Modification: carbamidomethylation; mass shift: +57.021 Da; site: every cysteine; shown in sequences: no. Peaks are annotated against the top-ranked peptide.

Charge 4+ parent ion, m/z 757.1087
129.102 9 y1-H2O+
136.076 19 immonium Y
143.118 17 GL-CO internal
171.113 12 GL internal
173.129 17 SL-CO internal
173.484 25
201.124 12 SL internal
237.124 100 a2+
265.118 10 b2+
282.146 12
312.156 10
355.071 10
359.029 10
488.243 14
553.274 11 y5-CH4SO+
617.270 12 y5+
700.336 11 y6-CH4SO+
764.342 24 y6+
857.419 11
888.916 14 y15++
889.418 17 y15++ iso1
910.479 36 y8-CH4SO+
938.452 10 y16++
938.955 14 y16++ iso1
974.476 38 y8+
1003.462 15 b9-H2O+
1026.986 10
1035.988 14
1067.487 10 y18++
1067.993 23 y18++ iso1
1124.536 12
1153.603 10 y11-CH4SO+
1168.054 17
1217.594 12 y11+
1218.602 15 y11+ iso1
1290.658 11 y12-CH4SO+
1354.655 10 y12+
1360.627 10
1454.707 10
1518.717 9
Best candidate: TYQGLESLEEVCVYHSGVPIFHEGM[Oxidation]K - 0.90
Theoretical neutral mass: 3024.3997 Da | Share of listed intensity explained: 74% | Backbone bonds with an ion: 9 of 25 | From protein: Cysteine and histidine-rich domain-containing protein 1 (CHORDC1, Q9UHD1) | Position in protein: 165-190 | Taxon: Homo sapiens | Measured neutral mass: 3024.406 Da | Order not fixed by the main ion series: T1-Y2, Q3-L8, C12-Y14, S16-V18, P19-I20, H22-K26

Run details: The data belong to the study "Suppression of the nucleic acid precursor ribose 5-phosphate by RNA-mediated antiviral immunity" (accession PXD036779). The sample was prepared from Homo sapiens. The study asks how the antiviral kinase PKR changes host glucose metabolism, and proposes that it phosphorylates and inhibits ribose 5-phosphate isomerase A (RPIA). In this proteomics part, split-Venus-tagged RPIA was co-expressed in PKR-suppressed HEK293 cells with either wild-type PKR or kinase-dead PKR (K296R). Complexes were captured by GFP-Trap to map phosphorylated residues. Experimental condition: strain: HEK293 (PKR suppressed); material: cells; time: 48 h after transfection; extract: GFP-Trap pull-down, tryptic digest. Proteins were digested with trypsin. MS used: Orbitrap Fusion.